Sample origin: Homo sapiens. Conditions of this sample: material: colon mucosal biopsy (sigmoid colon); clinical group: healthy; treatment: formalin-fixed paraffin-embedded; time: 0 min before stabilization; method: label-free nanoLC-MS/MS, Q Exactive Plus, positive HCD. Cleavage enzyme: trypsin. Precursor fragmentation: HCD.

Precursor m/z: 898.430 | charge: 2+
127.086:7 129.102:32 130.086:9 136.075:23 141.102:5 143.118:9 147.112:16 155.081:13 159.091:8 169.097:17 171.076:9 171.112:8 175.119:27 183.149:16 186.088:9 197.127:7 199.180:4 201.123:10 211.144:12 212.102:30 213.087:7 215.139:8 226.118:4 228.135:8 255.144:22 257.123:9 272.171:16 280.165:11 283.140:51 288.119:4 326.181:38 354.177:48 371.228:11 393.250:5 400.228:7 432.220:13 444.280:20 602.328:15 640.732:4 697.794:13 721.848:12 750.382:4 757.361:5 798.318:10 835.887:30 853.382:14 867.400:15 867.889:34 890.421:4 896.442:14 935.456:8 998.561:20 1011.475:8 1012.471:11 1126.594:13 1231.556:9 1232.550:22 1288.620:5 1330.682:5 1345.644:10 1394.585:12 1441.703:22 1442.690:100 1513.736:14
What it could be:
1. PGGAAPLGYDFWYQPR selected as M+1: probable
Elemental formula: C86H115N21O22 | Backbone bonds with an ion: 10 of 15 | Protein match: Methanethiol oxidase (SELENBP1, Q13228) | Protein's organism: Homo sapiens | Observed mass: 1794.845 Da (M+1 peak) | Residues whose order the peaks leave open: P1-G2, P6-L7, G8-Y9, F11-Y13
Marked peaks: 127.086: a2 | 136.075: imm Y | 155.081: b2 | 159.091: imm W | 175.119: y1 | 186.088: int(GGA) | 212.102: b3 | 255.144: y2-NH3 | 257.123: int(GGAA) | 272.171: y2 | 283.140: b4 | 326.181: a5 | 354.177: b5 | 400.228: y3 | 896.442: y6 | 1011.475: y7 | 1012.471: y7 M+1 | 1231.556: y9 | 1232.550: y9 M+1 | 1441.703: y11